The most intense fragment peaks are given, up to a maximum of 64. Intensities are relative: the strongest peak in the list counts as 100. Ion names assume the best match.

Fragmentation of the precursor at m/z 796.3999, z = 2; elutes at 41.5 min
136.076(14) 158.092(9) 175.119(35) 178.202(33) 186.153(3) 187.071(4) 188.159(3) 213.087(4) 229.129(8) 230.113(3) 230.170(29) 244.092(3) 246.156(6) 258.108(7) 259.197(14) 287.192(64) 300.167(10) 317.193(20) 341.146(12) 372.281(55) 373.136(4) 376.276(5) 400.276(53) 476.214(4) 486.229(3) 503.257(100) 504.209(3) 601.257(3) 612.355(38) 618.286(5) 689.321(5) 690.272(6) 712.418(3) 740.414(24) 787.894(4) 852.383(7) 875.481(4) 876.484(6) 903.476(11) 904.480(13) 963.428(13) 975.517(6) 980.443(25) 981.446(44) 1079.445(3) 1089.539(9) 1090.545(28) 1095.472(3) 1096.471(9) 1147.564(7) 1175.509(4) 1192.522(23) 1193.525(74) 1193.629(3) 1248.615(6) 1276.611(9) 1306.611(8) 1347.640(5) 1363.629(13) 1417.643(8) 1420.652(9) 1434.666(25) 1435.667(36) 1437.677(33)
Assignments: 175.119 y1, 246.156 y2, 317.193 y3, 503.257 y5, 618.286 y6, 689.321 y7, 852.383 y8, 980.443 y9, 1095.472 y10, 1192.522 y11, 287.192 b1, 400.276 b2, 612.355 b4, 740.414 b5, 903.476 b6, 1089.539 b8, 158.092 y1-NH3, 229.129 y2-NH3, 300.167 y3-NH3, 486.229 y5-NH3, 601.257 y6-NH3, 259.197 a1, 372.281 a2, 712.418 a5, 875.481 a6, 187.071 internal AD, 213.087 internal PD, 244.092 internal DQ, 258.108 internal GEA, 341.146 internal PDQ, 373.136 internal ADGE, 504.209 internal PDQY, 690.272 internal PDQYAD, 136.076 imm. Y, 230.170 intact tag, 904.480 b6 isotope
Top candidate: [+229.1629]-GLPDQYADGEAAR
Match confidence: 99%
Other candidates: nothing close
Modified residues: a TMT 6/10/11-plex tag on the N-terminus | Calculated mass: 1590.7841 Da | Error: +0.7 ppm | Cleavages seen: 11 of 12 | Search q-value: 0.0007 | Termini: one end was not made by the enzyme | Order taken from the database: G9-E10

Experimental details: Organism(s): Mus musculus. Sample conditions: run type: fraction series; material: liver; genotype: Hlcs floxed; time: 24 h fasted; tmt mix: eGFP-injected control and iCre-injected Hlcs liver knockout; fraction: 9. Digestion was done with trypsin. The instrument in this experiment was Orbitrap Fusion Lumos; ions were fragmented by HCD.